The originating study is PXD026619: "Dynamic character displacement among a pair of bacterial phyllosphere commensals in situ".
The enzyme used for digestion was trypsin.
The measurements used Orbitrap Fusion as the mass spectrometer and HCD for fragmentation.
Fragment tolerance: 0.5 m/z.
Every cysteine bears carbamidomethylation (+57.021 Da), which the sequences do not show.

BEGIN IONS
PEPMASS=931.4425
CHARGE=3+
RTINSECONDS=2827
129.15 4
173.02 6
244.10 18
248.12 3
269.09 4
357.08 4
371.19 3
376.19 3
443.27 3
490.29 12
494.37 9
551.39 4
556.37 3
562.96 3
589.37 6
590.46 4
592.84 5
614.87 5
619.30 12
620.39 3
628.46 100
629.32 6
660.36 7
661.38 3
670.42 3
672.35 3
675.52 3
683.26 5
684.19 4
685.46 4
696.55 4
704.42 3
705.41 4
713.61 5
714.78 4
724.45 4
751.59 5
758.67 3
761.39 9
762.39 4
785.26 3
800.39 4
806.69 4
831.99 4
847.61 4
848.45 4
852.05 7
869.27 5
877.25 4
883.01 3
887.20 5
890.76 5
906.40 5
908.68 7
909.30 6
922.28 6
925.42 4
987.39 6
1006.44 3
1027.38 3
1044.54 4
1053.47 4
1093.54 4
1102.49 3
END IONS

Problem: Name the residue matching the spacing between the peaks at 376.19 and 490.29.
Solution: The observed gap, 114.10, agrees with the residue mass of asparagine (N), 114.04.

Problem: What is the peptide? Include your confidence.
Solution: DGAIQAIAHESGSGDQPGGGPETAVNQTK (99%)

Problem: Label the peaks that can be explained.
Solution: 628.46: y13++, 244.10: b3, 619.30: b13++, 490.29: y4, 761.39: y7, 494.37: y9++, 660.36: y6, 173.02: b2, 589.37: y5, 1044.54: y10, 129.15: y1-H2O, 762.39: y7 isotope, 1093.54: b11, 705.41: b15++, 248.12: y2, 1006.44: b10, 556.37: b6, 1102.49: b24++, 661.38: y6 isotope, 376.19: y3

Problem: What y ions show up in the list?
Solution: y2, y3, y4, y5, y6, y7, y9, y10 and y13.